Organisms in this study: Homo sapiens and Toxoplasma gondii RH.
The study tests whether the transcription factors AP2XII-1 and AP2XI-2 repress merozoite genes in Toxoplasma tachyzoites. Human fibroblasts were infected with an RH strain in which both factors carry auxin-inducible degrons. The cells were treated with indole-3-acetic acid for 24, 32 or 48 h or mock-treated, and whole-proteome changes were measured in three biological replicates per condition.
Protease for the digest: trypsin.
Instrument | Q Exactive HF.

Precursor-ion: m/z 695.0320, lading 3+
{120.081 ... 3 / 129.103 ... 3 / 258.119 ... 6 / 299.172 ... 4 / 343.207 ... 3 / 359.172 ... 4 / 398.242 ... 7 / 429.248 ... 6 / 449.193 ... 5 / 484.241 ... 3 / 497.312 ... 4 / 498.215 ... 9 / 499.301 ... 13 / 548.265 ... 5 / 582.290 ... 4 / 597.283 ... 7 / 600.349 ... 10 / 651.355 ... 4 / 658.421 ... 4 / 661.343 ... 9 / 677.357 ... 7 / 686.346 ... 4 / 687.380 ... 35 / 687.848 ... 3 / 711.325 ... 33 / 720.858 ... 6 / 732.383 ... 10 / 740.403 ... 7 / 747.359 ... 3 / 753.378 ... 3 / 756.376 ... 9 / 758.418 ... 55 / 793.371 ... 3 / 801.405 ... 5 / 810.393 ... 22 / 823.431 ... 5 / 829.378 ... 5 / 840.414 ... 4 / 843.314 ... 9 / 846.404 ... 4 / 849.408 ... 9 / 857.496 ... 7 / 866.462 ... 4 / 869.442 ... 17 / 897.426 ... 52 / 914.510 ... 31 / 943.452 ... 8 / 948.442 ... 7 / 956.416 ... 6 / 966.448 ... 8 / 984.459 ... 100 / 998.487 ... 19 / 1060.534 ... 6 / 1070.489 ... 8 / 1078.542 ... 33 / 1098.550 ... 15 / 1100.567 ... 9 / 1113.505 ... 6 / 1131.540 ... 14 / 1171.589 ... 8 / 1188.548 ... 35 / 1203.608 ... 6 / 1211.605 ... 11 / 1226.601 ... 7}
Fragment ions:
b4: 299.17
y3: 343.21
b5: 398.24
y9^2: 429.25
b6: 497.31
y5: 499.30
y6: 600.35
y7: 687.38
b9: 740.40
y8: 758.42
b10-H2O: 823.43
y9: 857.50
y10: 914.51
b13: 1098.55
y12: 1100.57
b15: 1226.60
Peptide matches: {"VAAGVVAN[Deamidated]GTAADAGVASTGVAPR": "high"}
Modified residues: deamidation on N8
Chemical formula: C87H147N27O32
Bond coverage: 13 of 23
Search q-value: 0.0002
From protein: Fop carboxy-terminal duplication domain protein (BN1205_054360, B9QHN7)
Taxon: Toxoplasma gondii
Measured neutral mass: 2082.074 Da
Residues whose order the peaks leave open: V1-G4, A7-G9, T10-A12, G20-V21, A22-R24